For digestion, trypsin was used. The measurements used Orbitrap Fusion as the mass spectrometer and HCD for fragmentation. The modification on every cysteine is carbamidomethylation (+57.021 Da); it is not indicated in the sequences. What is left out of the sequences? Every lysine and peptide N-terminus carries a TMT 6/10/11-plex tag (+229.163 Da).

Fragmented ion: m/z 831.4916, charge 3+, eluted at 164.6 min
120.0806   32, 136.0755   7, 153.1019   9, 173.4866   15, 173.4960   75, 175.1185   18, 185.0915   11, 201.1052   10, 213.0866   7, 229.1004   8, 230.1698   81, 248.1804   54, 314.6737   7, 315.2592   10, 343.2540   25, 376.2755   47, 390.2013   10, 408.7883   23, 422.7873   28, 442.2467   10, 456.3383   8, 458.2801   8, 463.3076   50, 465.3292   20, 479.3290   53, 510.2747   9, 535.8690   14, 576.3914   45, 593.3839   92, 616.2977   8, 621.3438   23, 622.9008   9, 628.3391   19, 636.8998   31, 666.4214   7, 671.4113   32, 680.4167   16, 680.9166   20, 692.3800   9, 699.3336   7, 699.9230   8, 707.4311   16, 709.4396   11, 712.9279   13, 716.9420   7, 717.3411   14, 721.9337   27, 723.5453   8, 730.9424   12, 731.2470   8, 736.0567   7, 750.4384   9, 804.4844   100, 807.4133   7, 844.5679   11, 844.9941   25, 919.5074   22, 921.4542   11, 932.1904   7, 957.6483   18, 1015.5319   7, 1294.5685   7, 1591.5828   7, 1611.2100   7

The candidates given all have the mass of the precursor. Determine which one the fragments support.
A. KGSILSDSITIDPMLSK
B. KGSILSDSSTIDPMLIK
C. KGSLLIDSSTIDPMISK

C

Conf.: 0.99
Ion assignments: 804.4844 = y5 | 593.3839 = b7^2 | 230.1698 = cleaved tag | 479.3290 = b5^2 | 463.3076 = y2 | 376.2755 = y1 | 576.3914 = y3 | 671.4113 = b9-18^2 | 636.8998 = b8^2 | 422.7873 = b4^2 | 721.9337 = b10-18^2 | 844.9941 = b12^2 | 919.5074 = y6 | 680.9166 = b9^2 isotope | 957.6483 = b5 | 680.4167 = b9^2 | 707.4311 = y4 | 535.8690 = b6^2 | 730.9424 = b10^2 | 844.5679 = b4 | 185.0915 = int. DP-28 | 201.1052 = int. PM-28 | 229.1004 = int. PM | 213.0866 = int. DP